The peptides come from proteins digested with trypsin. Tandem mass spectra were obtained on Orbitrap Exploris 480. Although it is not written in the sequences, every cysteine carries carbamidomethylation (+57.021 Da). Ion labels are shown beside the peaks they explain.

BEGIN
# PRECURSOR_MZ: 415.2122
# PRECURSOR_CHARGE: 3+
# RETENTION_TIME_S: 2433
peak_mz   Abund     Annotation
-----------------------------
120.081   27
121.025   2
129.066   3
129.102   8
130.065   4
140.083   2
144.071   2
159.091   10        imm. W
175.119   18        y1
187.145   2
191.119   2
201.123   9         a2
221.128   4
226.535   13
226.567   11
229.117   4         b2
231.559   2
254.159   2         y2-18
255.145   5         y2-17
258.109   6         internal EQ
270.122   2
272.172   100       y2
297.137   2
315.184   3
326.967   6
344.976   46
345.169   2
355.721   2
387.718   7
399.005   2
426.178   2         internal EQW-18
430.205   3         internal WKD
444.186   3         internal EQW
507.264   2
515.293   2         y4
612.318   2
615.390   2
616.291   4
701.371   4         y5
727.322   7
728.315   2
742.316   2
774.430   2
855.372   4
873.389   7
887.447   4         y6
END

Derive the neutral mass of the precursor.
Taking the proton mass 1.00728 off the m/z and then multiplying by 3 gives 1242.615 Da.

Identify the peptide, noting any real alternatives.
VEQWWKDPR (confidence 0.99)

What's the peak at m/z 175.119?
At m/z 175.119 the ion is y1, which denotes the last residue (R), charge 1+.

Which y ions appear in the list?
y1, y2, y4, y5 and y6.

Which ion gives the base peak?
That peak, m/z 272.172, is y2: the last 2 residues (PR), charge 1+.